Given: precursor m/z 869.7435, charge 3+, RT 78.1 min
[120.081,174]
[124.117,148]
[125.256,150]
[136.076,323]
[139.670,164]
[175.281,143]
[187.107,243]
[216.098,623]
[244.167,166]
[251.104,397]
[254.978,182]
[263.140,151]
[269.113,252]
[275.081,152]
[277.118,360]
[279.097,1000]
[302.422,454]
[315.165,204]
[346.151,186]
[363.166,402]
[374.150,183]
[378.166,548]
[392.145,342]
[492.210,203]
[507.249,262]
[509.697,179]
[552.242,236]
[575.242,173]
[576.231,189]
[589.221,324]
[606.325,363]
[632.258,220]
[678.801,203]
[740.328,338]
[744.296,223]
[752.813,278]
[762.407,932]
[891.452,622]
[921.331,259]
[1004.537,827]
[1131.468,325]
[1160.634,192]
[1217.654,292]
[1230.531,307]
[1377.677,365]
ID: DSC[+57.0215]K[+57.0215]GDSGGPLVC[+57.0215]GGVLEGVVTSGSR (30%)
Observed mass: 2606.209 Da
Annotated peaks:
275.081: int(C[+57.0215]GG)
374.150: int(VC[+57.0215]GG)
507.249: y5
509.697: b10++
606.325: y6
744.296: b15-NH3++
752.813: b15++
762.407: y8
891.452: y9
921.331: b9
1004.537: y10
1131.468: b11
1160.634: y12
1217.654: y13
1230.531: b12
1377.677: y14

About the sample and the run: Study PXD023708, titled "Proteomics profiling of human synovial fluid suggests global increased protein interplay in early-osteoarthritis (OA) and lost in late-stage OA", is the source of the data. The sample material stems from Homo sapiens. Sample details: material: synovial fluid; clinical group: knee osteoarthritis. The proteins were cleaved with trypsin. MS instrument: Q Exactive HF-X | fragmentation: HCD.